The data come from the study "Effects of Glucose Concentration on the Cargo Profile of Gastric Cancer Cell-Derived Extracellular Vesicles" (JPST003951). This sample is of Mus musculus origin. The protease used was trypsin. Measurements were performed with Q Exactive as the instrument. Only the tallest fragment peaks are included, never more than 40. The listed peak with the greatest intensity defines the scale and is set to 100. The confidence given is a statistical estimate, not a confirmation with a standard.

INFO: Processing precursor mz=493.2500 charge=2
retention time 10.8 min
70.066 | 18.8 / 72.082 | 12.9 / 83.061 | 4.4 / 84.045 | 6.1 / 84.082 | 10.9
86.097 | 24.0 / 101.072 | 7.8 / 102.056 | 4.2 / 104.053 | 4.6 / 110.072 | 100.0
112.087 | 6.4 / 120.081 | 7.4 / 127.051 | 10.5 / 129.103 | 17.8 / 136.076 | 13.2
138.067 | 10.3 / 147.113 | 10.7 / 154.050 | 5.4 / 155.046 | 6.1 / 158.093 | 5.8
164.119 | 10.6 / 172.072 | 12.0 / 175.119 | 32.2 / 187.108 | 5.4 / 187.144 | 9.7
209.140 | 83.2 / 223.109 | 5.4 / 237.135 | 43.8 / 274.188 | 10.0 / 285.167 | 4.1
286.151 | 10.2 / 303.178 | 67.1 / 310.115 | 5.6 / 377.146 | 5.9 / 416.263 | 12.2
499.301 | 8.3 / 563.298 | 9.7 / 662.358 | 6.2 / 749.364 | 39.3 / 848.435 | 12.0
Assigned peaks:
72.082,imm(V)
84.045,imm(Q-NH3)
86.097,imm(L/I)
101.072,imm(Q)
104.053,imm(M)
110.072,imm(H)
112.087,imm(R-NH3)
158.093,y1-NH3
175.119,y1
187.108,int. VS
209.140,a2
237.135,b2
285.167,y2-H2O
286.151,y2-NH3
303.178,y2
749.364,y6
848.435,y7
Proposed peptides: {"HVSLMDQR": "99%"}
Elemental formula: C40H68N14O13S; Precursor error: +4.4 ppm; Bond coverage: 4 of 7; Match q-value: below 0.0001; Protein match: 1-phosphatidylinositol 4,5-bisphosphate phosphodiesterase beta-3 (Plcb3, P51432); Protein positions: 866-873; Measured neutral mass: 984.485 Da